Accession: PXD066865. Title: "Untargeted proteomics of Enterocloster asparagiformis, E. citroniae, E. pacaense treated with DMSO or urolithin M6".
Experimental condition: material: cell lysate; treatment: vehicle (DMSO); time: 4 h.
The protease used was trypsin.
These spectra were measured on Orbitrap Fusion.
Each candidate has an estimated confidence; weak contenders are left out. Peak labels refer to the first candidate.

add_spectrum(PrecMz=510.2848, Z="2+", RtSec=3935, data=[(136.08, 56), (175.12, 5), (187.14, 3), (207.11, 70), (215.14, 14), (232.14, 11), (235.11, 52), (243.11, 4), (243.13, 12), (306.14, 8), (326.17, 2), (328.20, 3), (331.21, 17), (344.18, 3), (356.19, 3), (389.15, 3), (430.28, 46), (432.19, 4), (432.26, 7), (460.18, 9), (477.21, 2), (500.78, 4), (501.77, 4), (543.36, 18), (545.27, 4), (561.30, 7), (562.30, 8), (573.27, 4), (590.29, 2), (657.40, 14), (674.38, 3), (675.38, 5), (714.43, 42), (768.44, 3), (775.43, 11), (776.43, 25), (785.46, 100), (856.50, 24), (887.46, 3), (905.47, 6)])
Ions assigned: 175.12 y1 +R | 232.14 y2 +G | 331.21 y3 +V | 430.28 y4 +V | 543.36 y5 +I | 657.40 y6 +N | 714.43 y7 +G | 785.46 y8 +A | 856.50 y9 +A | 235.11 b2 +YA | 306.14 b3 +A | 477.21 b5 +GN | 590.29 b6 +I | 768.44 y8-NH3 | 460.18 b5-NH3 | 573.27 b6-NH3 | 207.11 a2 | 562.30 a6 | 501.77 p-NH3^2 | 243.11 AGN internal | 356.19 AGNI internal | 136.08 Y immonium
Hits:
  YAAGNIVVGR	0.99
Molecular formula: C45H74N14O13; Explained intensity: 81%; Cleavages seen: 9 of 9; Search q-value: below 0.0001; Source protein: 4-hydroxy-3-methylbut-2-enyl diphosphate reductase (ispH, C0D1C6); Residues: 565-574; Stretches of unproven order: none